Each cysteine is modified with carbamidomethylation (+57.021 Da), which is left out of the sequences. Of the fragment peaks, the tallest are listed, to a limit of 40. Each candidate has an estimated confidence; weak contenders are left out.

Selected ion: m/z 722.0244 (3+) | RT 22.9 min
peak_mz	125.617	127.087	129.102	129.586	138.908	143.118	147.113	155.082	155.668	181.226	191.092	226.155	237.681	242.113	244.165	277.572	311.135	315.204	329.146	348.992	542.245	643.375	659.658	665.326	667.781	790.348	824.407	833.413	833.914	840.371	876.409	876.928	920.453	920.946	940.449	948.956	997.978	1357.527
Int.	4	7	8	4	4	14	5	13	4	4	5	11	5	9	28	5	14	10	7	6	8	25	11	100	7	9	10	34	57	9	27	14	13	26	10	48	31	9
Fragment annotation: 147.11 (y1); 244.17 (y2); 315.20 (y3); 643.38 (y6); 833.41 (y15++); 876.93 (y16++); 920.45 (y17++); 948.96 (y18++); 665.33 (y19+++); 129.10 (y1-H2O); 226.16 (y2-H2O); 824.41 (y15-H2O++); 940.45 (y18-NH3++); 143.12 (a2); 242.11 (internal-PGS); 329.15 (internal-PGSS); 833.91 (y15++ 13C); 920.95 (y17++ 13C)
Possible sequences:
1. GLPGSSPQQEN[Deamidated]RPGDKAEAPK - 0.40
2. GLPGSSPQ[Deamidated]QENRPGDKAEAPK - 0.25
3. GLPGSSPQQ[Deamidated]ENRPGDKAEAPK - 0.20
The peaks do not settle the modification site.
Species: Homo sapiens

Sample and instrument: Source organism: Homo sapiens. Protease: trypsin. Precursor fragmentation: HCD.